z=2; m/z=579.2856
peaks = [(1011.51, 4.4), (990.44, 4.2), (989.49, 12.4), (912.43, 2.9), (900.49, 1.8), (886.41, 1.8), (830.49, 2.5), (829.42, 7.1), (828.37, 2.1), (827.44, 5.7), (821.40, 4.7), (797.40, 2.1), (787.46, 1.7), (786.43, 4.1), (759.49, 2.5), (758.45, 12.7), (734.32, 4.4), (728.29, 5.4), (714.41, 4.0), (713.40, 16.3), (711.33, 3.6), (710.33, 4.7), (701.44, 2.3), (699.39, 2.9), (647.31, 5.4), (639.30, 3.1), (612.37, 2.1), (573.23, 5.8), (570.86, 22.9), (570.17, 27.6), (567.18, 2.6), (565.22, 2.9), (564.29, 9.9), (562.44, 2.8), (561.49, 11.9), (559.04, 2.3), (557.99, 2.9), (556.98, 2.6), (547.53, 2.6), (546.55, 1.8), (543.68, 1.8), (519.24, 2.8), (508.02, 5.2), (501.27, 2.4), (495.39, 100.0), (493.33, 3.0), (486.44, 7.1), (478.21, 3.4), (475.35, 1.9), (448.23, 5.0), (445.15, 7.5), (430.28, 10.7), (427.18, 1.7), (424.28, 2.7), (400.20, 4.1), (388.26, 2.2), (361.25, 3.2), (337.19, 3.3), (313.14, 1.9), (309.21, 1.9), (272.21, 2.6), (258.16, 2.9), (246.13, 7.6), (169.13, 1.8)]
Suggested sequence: (+26)-AAPASSAGASDAR, probability 0.75
Peak assignments:
246.13 → y2
361.25 → y3
448.23 → y4
519.24 → y5
647.31 → y7
734.32 → y8
821.40 → y9
989.49 → y11
495.39 → y11^2
169.13 → b2
337.19 → b4
424.28 → b5
639.30 → b8
710.33 → b9
797.40 → b10
912.43 → b11
430.28 → y4-18
501.27 → y5-18
493.33 → b6-18
564.29 → b7-18
570.17 → parent-18^2
565.22 → b7-18 M+1
990.44 → y11 M+1

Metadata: Experimental condition: run type: standard; material: synthetic tryptic peptide pool. Fragmentation: CID; instrument: Orbitrap Fusion ETD. Fragments were measured at unit resolution, so match them within 0.5 m/z. Sample: chemically synthesised peptides.